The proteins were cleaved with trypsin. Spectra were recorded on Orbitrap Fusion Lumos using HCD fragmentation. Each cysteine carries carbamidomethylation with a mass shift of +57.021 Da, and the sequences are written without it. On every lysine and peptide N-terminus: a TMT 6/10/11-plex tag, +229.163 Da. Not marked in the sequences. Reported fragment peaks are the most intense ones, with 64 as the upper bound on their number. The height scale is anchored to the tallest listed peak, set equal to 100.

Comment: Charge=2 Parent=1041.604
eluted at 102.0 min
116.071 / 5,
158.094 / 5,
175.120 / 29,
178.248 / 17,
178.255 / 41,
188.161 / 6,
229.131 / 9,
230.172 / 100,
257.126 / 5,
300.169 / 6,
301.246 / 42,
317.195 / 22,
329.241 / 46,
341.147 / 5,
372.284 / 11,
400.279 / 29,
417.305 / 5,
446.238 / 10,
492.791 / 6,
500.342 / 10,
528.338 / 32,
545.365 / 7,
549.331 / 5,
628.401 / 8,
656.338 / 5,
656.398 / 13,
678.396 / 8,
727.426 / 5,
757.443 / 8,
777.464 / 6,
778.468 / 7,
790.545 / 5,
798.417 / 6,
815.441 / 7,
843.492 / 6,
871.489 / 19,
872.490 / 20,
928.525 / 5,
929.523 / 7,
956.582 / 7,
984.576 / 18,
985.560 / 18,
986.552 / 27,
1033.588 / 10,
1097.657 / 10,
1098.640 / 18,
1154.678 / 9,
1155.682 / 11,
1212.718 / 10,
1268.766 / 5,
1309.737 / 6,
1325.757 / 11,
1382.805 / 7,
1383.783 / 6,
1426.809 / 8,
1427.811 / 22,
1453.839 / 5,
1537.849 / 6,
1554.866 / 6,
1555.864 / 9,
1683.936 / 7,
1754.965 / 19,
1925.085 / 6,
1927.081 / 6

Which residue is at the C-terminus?
R, arginine.

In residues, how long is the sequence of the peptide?
It has 18 residues.

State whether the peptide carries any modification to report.
No, nothing to report.

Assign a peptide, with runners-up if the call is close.
VAQQTNLLGLNAAIEAAR (99%)

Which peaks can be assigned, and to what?
mz,ion
230.172,tag ion
329.241,b1
301.246,a1
528.338,b3
175.120,y1
400.279,b2
317.195,y3
872.490,b6 M+1
871.489,b6
1098.640,y11
984.576,b7
656.398,b4
1325.757,y13
1155.682,b9 M+1
372.284,a2
1097.657,b8
446.238,y4
500.342,a3
1154.678,b9
229.131,y2-NH3
1555.864,y15 M+1
1426.809,y14
757.443,b5
628.401,a4
956.582,a7
815.441,y8
1537.849,y15-NH3
798.417,y8-NH3
843.492,a6
1554.866,y15
300.169,y3-NH3
257.126,int(QQ)
158.094,y1-NH3
928.525,y9

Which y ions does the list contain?
y1, y3, y4, y8, y9, y11, y13, y14 and y15.

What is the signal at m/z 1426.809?
m/z 1426.809 = y14; the last 14 residues (TNLLGLNAAIEAAR), charge 1+.

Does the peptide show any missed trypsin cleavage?
None were missed.

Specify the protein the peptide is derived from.
Methyl-accepting chemotaxis sensory transducer (Dhaf_4636, B8FXN6), residues 257 to 274.